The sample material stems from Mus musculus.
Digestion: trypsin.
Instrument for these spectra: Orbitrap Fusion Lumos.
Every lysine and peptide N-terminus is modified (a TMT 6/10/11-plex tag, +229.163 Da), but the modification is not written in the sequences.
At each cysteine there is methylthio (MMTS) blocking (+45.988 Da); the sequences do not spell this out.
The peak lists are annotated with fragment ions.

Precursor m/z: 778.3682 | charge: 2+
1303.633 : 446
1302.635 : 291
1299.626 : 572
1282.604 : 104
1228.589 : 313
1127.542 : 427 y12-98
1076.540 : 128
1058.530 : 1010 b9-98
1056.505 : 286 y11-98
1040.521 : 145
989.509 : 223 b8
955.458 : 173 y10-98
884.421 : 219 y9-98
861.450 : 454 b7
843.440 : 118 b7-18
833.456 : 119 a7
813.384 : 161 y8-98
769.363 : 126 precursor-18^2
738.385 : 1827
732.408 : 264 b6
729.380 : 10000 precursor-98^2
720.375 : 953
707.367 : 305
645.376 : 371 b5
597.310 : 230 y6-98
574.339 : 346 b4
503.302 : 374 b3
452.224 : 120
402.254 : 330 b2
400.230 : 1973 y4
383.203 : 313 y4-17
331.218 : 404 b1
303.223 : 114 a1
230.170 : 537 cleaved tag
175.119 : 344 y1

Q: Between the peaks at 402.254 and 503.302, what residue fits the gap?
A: With a residue mass of 101.048, threonine (T) matches the gap of 101.048.

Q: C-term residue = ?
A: It is arginine (R).

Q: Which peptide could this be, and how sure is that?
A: {"TATAASEQS[+79.9663]PGAR": 0.99}

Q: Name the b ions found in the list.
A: b1, b2, b3, b4, b5, b6, b7 and b8.